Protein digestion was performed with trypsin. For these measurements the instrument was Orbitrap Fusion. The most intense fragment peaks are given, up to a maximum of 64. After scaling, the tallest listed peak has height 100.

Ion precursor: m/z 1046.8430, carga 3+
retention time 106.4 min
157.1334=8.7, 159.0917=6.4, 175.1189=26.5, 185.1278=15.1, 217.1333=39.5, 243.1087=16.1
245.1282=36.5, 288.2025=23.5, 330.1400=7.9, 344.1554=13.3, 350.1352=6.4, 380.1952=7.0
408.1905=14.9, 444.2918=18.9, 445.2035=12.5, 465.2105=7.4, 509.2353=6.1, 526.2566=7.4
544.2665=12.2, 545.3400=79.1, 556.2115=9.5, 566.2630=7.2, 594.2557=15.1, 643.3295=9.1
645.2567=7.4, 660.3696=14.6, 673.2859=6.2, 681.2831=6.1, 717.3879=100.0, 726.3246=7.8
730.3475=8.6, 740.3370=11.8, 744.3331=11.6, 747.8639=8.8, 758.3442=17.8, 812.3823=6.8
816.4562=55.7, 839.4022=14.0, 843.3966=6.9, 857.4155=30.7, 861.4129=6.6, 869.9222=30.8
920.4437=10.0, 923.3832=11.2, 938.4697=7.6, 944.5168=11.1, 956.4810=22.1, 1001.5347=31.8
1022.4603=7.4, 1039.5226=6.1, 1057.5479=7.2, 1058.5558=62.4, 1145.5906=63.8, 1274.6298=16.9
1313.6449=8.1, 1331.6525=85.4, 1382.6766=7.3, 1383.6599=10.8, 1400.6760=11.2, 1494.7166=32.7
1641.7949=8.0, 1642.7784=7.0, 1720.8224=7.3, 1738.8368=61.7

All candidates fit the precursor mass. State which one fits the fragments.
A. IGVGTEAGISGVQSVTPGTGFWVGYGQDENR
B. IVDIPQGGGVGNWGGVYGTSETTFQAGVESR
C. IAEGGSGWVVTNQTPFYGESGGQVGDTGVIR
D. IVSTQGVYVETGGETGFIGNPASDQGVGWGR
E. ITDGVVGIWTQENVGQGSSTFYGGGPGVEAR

The peptide is IAEGGSGWVVTNQTPFYGESGGQVGDTGVIR (C).

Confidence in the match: 0.99
Marked peaks:
- 175.12: y1
- 288.20: y2
- 444.29: y4
- 545.34: y5
- 660.37: y6
- 717.39: y7
- 816.46: y8
- 944.52: y9
- 1001.53: y10
- 1058.56: y11
- 1145.59: y12
- 1274.63: y13
- 1331.65: y14
- 1494.72: y15
- 747.86: y15 2+
- 1641.79: y16
- 1738.84: y17
- 869.92: y17 2+
- 920.44: y18 2+
- 185.13: b2
- 758.34: b8
- 857.42: b9
- 956.48: b10
- 1400.68: b14
- 1313.64: y14-H2O
- 1720.82: y17-H2O
- 861.41: y17-NH3 2+
- 740.34: b8-H2O
- 839.40: b9-H2O
- 938.47: b10-H2O
- 1039.52: b11-H2O
- 1382.68: b14-H2O
- 1383.66: b14-NH3
- 157.13: a2
- 730.35: a8
- 217.13: int(PF-CO)
- 243.11: int(NQ)
- 245.13: int(PF)
- 330.14: int(SGGQ)
- 344.16: int(TNQ)
- 350.14: int(YGE)
- 408.19: int(PFY)
- 445.20: int(TNQT)
- 465.21: int(PFYG)
- 509.24: int(TPFY)
- 594.26: int(PFYGE)
- 681.28: int(PFYGES)
- 159.09: W immonium